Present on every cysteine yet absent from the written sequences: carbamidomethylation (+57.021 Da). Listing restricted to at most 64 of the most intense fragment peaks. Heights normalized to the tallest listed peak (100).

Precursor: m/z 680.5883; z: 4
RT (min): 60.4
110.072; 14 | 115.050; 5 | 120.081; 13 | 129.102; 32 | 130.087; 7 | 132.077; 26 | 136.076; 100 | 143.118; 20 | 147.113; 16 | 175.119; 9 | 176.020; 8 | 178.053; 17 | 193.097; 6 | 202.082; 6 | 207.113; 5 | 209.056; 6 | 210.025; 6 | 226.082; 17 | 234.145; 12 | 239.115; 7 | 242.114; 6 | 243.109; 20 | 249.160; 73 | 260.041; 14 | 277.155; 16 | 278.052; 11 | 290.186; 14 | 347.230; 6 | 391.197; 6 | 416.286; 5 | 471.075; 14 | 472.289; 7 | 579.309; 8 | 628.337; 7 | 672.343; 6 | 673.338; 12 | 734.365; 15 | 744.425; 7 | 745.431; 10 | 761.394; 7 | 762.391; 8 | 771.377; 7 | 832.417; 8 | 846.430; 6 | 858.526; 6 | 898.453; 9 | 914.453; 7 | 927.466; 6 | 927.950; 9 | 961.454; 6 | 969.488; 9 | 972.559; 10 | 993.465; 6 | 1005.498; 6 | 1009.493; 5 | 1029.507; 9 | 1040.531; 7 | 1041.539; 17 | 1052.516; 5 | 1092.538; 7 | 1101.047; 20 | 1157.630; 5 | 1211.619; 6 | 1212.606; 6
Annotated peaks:
  147.113 y1 +K
  234.145 y2 +S
  347.230 y3 +L
  761.394 y6 +NYH
  898.453 y7 +H
  969.488 y8 +A
  1211.619 y10 +EI
  927.466 y15++
  1052.516 y17++ +SY
  1101.047 y18++ +P
  734.365 y18+++
  277.155 b2 +YI
  391.197 b3 +N
  129.102 y1-H2O
  130.087 y1-NH3
  1092.538 y18-NH3++
  249.160 a2
  243.109 int(NQ)
  110.072 imm(H)
  136.076 imm(Y)
Top hit: YINQPSYYKDHVEIAHNYHLSK [confident]
Observed mass: 2718.324 Da

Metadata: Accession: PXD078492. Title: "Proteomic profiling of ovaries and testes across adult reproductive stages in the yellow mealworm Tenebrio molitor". This one is from Tenebrio molitor. The study profiles the proteomes of adult yellow mealworm gonads to follow reproductive ageing. Ovaries and testes were taken from one eclosion cohort at 1, 20 and 50 days after eclosion: newly emerged adults, peak oviposition and post-peak. Conditions of this sample: material: ovary; time: 1 days post-eclosion. Proteolytic enzyme: trypsin. Instrument: Q Exactive HF, HCD.